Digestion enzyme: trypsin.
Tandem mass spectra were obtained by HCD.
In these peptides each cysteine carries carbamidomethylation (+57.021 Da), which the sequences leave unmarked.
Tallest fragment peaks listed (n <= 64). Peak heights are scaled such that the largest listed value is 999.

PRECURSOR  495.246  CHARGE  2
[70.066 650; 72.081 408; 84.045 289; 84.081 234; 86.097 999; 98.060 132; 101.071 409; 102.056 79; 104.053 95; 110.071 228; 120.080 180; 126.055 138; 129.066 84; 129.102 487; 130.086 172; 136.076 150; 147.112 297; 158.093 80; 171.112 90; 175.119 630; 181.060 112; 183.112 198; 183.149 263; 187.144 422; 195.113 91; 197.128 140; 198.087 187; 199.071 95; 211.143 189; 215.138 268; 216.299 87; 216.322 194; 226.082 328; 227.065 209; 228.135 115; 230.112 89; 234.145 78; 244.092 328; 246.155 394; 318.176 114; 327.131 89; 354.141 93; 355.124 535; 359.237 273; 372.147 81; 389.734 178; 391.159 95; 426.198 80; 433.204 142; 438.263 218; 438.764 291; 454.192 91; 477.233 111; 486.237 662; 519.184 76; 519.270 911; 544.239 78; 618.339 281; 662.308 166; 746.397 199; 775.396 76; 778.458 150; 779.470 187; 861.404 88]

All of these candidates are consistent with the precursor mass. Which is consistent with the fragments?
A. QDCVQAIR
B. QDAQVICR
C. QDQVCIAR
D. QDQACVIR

C, QDQVCIAR. Matched b and y ion counts: 4 for A, 3 for B, 8 for C and 5 for D.

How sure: 99%
Matched peaks: 175.12 [y1 +R], 246.16 [y2 +A], 359.24 [y3 +I], 519.27 [y4 +C], 618.34 [y5 +V], 746.40 [y6 +Q], 244.09 [b2 +QD], 372.15 [b3 +Q], 158.09 [y1-NH3], 226.08 [b2-H2O], 227.07 [b2-NH3], 354.14 [b3-H2O], 355.12 [b3-NH3], 454.19 [b4-NH3], 101.07 [a1], 486.24 [precursor-H2O++], 228.14 [int. QV], 72.08 [imm(V)], 84.05 [imm(Q-NH3)], 86.10 [imm(L/I)]